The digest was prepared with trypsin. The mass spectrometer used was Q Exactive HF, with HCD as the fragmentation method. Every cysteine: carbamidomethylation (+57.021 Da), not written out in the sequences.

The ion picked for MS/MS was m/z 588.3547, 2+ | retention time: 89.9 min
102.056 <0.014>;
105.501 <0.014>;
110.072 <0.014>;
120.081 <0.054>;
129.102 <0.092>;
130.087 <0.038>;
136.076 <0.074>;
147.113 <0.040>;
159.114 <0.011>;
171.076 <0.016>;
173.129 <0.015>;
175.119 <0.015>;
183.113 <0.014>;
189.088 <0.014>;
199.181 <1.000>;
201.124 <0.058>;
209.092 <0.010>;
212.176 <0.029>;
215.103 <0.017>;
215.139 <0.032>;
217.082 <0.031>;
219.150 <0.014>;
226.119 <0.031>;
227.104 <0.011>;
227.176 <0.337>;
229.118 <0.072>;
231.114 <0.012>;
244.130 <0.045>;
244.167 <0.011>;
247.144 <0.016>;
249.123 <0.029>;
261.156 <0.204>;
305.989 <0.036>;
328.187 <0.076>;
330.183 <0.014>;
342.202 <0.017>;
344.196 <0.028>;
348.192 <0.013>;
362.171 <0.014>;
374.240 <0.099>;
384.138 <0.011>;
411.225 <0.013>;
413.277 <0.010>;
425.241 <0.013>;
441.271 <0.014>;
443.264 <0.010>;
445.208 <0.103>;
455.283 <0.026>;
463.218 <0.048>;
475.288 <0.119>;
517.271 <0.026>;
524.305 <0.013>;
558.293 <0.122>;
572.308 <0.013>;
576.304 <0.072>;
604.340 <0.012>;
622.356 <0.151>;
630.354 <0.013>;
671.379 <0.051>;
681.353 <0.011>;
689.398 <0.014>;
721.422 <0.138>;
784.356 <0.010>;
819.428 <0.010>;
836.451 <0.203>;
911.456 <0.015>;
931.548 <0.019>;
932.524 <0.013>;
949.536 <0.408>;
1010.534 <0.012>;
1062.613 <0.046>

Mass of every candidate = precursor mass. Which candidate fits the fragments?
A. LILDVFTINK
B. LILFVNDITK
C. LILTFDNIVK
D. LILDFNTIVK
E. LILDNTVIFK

A, i.e. LILDVFTINK.

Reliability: confident
Peaks accounted for: [(120.081, "Imm-F"), (129.102, "y1-H2O"), (130.087, "y1-NH3"), (147.113, "y1"), (199.181, "a2"), (201.124, "int(LD-CO)"), (215.103, "int(DV)"), (215.139, "int(TI)"), (219.150, "int(VF-CO)"), (227.176, "b2"), (229.118, "int(LD)"), (231.114, "int(FT-H2O)"), (244.130, "y2-NH3"), (247.144, "int(VF)"), (249.123, "int(FT)"), (261.156, "y2"), (328.187, "int(LDV)"), (330.183, "int(VFT-H2O)"), (342.202, "int(ILD)"), (348.192, "int(VFT)"), (362.171, "int(DVF)"), (374.240, "y3"), (441.271, "int(ILDV)"), (455.283, "b4"), (463.218, "int(DVFT)"), (475.288, "y4"), (604.340, "y5-H2O"), (622.356, "y5"), (721.422, "y6"), (819.428, "y7-NH3"), (836.451, "y7"), (949.536, "y8"), (1062.613, "y9")]